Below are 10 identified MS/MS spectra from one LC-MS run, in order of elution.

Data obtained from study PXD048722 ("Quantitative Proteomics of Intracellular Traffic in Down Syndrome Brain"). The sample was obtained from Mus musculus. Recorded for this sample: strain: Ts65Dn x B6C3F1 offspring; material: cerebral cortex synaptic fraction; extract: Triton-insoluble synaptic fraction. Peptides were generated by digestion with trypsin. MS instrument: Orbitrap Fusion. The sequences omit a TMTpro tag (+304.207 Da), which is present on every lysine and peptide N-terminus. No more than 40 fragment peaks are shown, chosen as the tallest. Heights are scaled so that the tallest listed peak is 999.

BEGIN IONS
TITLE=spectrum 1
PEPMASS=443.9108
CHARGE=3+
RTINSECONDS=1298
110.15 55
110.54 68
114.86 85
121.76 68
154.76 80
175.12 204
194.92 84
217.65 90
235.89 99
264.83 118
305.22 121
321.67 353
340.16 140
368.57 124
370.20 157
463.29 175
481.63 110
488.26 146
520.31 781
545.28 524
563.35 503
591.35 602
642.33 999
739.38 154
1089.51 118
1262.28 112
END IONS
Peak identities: 175.12 y1 +R; 488.26 y4 +GQQ; 545.28 y5 +G; 642.33 y6 +P; 321.67 y6^2+; 739.38 y7 +P; 370.20 y7^2+; 463.29 b2 +AS; 520.31 b3 +G; 591.35 b4 +A; 563.35 a4; 340.16 internal PGGQ; 305.22 whole tag
Best candidate: ASGAPPGGQQR
Assignment confidence: very high, 99%
Elemental formula: C49[13C]7H93N17[15N]2O18; Precursor mass error: -1.2 ppm; Explained intensity: 80%

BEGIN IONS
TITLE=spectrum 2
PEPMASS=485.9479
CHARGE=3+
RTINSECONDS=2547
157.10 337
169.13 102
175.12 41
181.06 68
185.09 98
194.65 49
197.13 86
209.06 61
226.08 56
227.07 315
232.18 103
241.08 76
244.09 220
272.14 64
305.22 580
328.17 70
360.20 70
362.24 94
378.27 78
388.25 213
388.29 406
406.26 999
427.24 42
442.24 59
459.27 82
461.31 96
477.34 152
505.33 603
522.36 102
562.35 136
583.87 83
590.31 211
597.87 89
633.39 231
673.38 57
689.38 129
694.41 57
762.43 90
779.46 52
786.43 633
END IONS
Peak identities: 694.41 y3 +KEN; 406.26 b1 +T; 505.33 b2 +V; 633.39 b3 +Q; 762.43 b4 +E; 597.87 b5^2+ +K; 244.09 y2-H2O; 378.27 a1; 477.34 a2; 305.22 whole tag
Best candidate: TVQEKEN
Assignment confidence: very high, 98%
Elemental formula: C50[13C]14H108N12[15N]4O21; Precursor mass error: -0.5 ppm; Explained intensity: 44%

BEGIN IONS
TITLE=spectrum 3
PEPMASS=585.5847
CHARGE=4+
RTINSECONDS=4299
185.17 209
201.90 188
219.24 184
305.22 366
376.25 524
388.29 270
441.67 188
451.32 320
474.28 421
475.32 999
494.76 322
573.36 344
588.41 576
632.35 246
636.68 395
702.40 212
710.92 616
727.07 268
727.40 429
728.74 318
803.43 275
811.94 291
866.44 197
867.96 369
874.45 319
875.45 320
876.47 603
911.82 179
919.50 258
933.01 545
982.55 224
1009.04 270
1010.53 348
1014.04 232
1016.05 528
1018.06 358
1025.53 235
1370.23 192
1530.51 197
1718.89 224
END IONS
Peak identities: 451.32 y1 +K; 710.92 y9^2+; 474.28 y9^3+; 811.94 y11^2+ +SD; 876.47 y12^2+ +E; 933.01 y13^2+ +I; 982.55 y14^2+ +V; 376.25 b1 +A; 475.32 b2 +V; 588.41 b3 +I; 919.50 b6 +ESD; 573.36 y7-NH3^2+; 702.40 y9-NH3^2+; 803.43 y11-NH3^2+; 867.96 y12-NH3^2+; 305.22 whole tag
Best candidate: AVIESDEEQGRTLRK
Assignment confidence: high, 90%
Elemental formula: C87[13C]14H173N25[15N]4O33; Precursor mass error: -0.2 ppm; Explained intensity: 51%

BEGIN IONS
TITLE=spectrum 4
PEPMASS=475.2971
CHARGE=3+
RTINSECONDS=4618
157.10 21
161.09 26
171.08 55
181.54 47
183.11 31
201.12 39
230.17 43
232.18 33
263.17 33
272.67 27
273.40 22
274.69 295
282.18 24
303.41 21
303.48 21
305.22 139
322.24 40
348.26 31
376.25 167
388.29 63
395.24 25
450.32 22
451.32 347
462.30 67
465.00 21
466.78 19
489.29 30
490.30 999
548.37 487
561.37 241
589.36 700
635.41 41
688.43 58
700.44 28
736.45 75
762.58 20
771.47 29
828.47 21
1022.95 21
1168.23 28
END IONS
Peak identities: 451.32 y1 +K; 548.37 y2 +P; 274.69 y2^2+; 635.41 y3 +S; 736.45 y4 +T; 376.25 b1 +A; 490.30 b2 +N; 589.36 b3 +V; 688.43 b4 +V; 771.47 b5-H2O; 348.26 a1; 462.30 a2; 561.37 a3; 183.11 internal VT-H2O; 201.12 internal VT; 305.22 whole tag
Best candidate: ANVVTSPK
Assignment confidence: very high, 99%
Elemental formula: C51[13C]14H112N12[15N]4O18; Precursor mass error: +0.2 ppm; Explained intensity: 84%

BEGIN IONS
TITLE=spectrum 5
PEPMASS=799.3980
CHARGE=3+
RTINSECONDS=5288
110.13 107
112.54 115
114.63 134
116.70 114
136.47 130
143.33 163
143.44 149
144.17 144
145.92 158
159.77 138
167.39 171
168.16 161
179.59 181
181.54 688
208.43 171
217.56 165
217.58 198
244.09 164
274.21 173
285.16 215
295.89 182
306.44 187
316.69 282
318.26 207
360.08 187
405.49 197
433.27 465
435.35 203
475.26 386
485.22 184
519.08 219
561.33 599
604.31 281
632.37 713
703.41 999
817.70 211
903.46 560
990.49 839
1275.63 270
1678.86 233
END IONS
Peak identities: 475.26 y4; 604.31 y5 +E; 903.46 y8 +AEV; 990.49 y9 +S; 433.27 b1 +Q; 561.33 b2 +Q; 632.37 b3 +A; 703.41 b4 +A; 285.16 internal GNL
Best candidate: QQAAM(ox)GSQGNLSAEVEQATR
Assignment confidence: high, 90%
Elemental formula: C90[13C]7H163N29[15N]2O37S; Precursor mass error: -0.0 ppm; Explained intensity: 46%

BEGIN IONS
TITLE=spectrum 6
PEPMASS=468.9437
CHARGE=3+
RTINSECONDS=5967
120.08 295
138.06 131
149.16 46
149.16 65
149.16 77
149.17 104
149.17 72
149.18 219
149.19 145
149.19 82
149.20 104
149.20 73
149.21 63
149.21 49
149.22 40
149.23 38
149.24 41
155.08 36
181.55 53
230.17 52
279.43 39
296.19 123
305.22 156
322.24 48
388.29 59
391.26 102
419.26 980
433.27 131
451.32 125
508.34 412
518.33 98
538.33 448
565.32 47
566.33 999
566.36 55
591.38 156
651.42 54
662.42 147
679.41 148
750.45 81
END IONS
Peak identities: 451.32 y1 +K; 508.34 y2 +G; 419.26 b1 +N; 566.33 b2 +F; 679.41 b3 +I; 750.45 b4 +A; 591.38 y3-CH4SO; 662.42 y4-CH4SO; 391.26 a1; 538.33 a2; 651.42 a3; 120.08 imm F; 305.22 whole tag
Best candidate: NFIAM(ox)GK
Assignment confidence: very high, 99%
Elemental formula: C51[13C]14H107N11[15N]4O16S; Precursor mass error: +0.0 ppm; Explained intensity: 66%

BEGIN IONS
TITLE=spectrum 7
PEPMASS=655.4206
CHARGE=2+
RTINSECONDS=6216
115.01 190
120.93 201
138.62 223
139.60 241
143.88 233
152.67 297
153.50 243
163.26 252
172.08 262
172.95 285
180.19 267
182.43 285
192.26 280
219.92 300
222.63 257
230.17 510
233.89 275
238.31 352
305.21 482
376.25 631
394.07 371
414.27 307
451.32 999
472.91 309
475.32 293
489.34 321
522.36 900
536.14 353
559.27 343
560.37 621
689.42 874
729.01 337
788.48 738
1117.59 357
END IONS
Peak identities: 451.32 y1 +K; 522.36 y2 +A; 376.25 b1 +A; 489.34 b2 +L; 560.37 b3 +A; 689.42 b4 +E; 788.48 b5 +V; 305.21 whole tag
Best candidate: ALAEVAK
Assignment confidence: high, 90%
Alternatives: AIAEVAK (very low, 5%)
Mass alone cannot separate the I and L versions.
Elemental formula: C47[13C]14H106N10[15N]4O16; Precursor mass error: +0.3 ppm; Explained intensity: 42%

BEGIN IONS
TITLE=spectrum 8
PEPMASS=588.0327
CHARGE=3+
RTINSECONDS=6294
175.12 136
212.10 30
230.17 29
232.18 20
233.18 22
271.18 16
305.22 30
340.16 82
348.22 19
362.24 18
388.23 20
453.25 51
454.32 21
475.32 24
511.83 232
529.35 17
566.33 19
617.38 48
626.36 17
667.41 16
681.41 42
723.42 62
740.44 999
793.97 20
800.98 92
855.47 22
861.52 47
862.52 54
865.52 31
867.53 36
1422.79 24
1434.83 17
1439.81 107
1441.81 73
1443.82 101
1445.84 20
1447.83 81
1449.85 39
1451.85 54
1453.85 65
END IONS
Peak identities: 175.12 y1 +R; 529.35 y4 +QLI; 740.44 y6 +PN; 855.47 y7 +D; 362.24 b1 +G; 475.32 b2 +L; 454.32 b3^2+ +K; 511.83 b4^2+ +D; 617.38 b6^2+ +PN; 681.41 b7^2+ +Q; 271.18 y2-NH3; 626.36 y5-NH3; 723.42 y6-NH3; 212.10 internal PN; 340.16 internal PNQ; 453.25 internal PNQL; 566.33 internal PNQLI; 305.22 whole tag
Best candidate: GLKDPNQLIR
Assignment confidence: very high, 99%
Elemental formula: C66[13C]14H138N18[15N]4O21; Precursor mass error: +0.3 ppm; Explained intensity: 65%

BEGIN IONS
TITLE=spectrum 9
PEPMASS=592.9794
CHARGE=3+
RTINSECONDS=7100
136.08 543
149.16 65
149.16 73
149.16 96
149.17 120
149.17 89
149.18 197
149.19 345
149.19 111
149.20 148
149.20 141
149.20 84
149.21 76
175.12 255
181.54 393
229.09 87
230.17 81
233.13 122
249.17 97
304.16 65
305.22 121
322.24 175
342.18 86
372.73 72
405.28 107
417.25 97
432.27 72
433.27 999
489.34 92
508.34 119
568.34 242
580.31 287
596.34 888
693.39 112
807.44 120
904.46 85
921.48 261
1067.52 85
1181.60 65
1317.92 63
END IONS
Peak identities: 175.12 y1 +R; 304.16 y2 +E; 417.25 y3 +L; 580.31 y4 +Y; 807.44 y6 +NL; 921.48 y7 +N; 1181.60 y9 +PY; 433.27 b1 +Q; 596.34 b2 +Y; 693.39 b3 +P; 904.46 y7-NH3; 1067.52 b6-NH3; 405.28 a1; 568.34 a2; 229.09 internal NN; 342.18 internal NNL; 136.08 imm Y; 305.22 whole tag
Best candidate: QYPYNNLYLER
Assignment confidence: very high, 99%
Elemental formula: C76[13C]7H122N18[15N]2O23; Precursor mass error: -0.2 ppm; Explained intensity: 61%

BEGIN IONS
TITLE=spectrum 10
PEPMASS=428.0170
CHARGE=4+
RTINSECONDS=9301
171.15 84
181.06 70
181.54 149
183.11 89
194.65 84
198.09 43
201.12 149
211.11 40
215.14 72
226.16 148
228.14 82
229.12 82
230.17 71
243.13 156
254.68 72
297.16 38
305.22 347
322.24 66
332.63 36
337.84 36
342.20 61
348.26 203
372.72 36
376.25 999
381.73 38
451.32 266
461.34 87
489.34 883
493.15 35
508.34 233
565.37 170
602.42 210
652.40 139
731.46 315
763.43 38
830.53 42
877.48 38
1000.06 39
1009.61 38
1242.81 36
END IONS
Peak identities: 451.32 y1 +K; 226.16 y1^2+; 508.34 y2 +G; 254.68 y2^2+; 565.37 y3 +G; 652.40 y4 +S; 376.25 b1 +A; 489.34 b2 +L; 602.42 b3 +L; 731.46 b4 +E; 830.53 b5 +V; 763.43 y5-NH3; 381.73 y5-H2O^2+; 348.26 a1; 461.34 a2; 201.12 internal EV-CO; 211.11 internal EV-H2O; 215.14 internal LE-CO; 228.14 internal VQ; 229.12 internal EV; 243.13 internal LE; 342.20 internal LEV; 305.22 whole tag
Best candidate: ALLEVVQSGGK
Assignment confidence: very high, 99%
Elemental formula: C64[13C]14H135N15[15N]4O22; Precursor mass error: +0.5 ppm; Explained intensity: 83%